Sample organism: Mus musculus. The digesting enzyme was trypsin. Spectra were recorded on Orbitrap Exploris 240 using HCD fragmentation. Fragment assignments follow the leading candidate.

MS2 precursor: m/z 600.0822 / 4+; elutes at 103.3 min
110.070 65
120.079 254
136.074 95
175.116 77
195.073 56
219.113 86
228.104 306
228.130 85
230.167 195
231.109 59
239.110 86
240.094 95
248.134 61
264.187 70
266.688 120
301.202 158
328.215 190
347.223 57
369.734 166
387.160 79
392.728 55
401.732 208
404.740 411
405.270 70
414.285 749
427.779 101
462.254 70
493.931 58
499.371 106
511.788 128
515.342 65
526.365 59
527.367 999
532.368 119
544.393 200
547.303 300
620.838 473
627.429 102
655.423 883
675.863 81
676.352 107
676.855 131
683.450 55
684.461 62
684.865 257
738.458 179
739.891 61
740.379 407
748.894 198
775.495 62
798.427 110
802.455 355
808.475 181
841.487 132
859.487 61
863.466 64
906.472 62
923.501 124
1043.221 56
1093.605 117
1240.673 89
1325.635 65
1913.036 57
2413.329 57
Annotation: {"120.079": "imm(F)", "175.116": "y1", "228.130": "int. VQ", "230.167": "intact tag", "266.688": "y2 2+", "301.202": "b1", "404.740": "y4 2+", "414.285": "b2", "462.254": "y5 2+", "499.371": "a3", "511.788": "y6 2+", "515.342": "y2-NH3", "527.367": "b3", "532.368": "y2", "547.303": "y7 2+", "620.838": "y8 2+", "627.429": "a4", "655.423": "b4", "675.863": "y9-H2O 2+", "676.352": "y9-NH3 2+", "676.855": "y9-NH3 2+ isotope", "684.865": "y9 2+", "738.458": "b5-CH4SO", "739.891": "y10-H2O 2+", "740.379": "y10-NH3 2+", "748.894": "y10 2+", "798.427": "y11 2+", "802.455": "b5", "808.475": "y4", "906.472": "y5-NH3", "923.501": "y5", "1093.605": "y7", "1240.673": "y8"}
Candidate sequences:
  (tmt)-ALLQM(ox)VQQFAVDFEK(tmt)R (confidence 0.99)
PTMs: a TMT 6/10/11-plex tag on the N-terminus, oxidation on M5 and a TMT 6/10/11-plex tag on K15; Elemental formula: C103[13C]8H179N25[15N]2O29S; Error: -12.3 ppm; Cleavages seen: 14 of 15